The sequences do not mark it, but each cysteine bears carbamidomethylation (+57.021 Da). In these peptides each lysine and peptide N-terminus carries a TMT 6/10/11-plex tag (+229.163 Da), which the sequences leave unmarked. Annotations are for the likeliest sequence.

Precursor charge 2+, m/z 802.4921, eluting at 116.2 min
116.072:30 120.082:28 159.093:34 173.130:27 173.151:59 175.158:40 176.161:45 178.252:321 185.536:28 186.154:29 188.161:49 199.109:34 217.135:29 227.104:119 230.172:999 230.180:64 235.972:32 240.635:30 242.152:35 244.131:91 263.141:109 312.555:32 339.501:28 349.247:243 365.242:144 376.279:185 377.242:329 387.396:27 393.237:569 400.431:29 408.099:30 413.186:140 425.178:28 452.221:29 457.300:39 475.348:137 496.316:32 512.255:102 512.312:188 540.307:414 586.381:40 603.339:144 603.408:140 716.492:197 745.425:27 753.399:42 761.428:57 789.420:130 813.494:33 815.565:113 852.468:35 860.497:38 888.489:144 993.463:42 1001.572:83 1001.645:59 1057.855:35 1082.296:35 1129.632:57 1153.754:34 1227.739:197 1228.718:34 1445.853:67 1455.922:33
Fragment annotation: y1 (376.28); y2 (475.35); y3 (603.41); y4 (716.49); y5 (815.57); y6 (1001.65); y8 (1227.74); b1 (377.24); b3 (603.34); b4 (789.42); b5 (888.49); b6 (1001.57); b7 (1129.63); y3-NH3 (586.38); a1 (349.25); a4 (761.43); a5 (860.50); PEW internal (413.19); PEWV internal (512.26); PEWVLQ internal (753.40); imm(F) (120.08); imm(W) (159.09); tag ion (230.17)
Ranking:
#1 FPEWVLQVK - 0.99
Formula: C73[13C]8H124N14[15N]2O17 | Precursor error: +9.8 ppm | Share of listed intensity explained: 54% | Backbone bonds with an ion: 7 of 8 | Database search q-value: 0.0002 | Source protein: Ribosomal protein L11 methyltransferase (prmA, B8FUN2) | Position in protein: 91-99 | Species: Desulfitobacterium hafniense | Observed mass: 1602.970 Da

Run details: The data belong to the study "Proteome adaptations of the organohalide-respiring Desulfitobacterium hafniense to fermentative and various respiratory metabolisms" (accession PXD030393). Sample species: Desulfitobacterium hafniense DCB-2. Recorded for this sample: strain: DCB-2; material: cells; extract: OFF-Gel peptide fraction; fraction: 07. Protein cleavage by trypsin. Instrument: Orbitrap Fusion Lumos; fragmentation: HCD.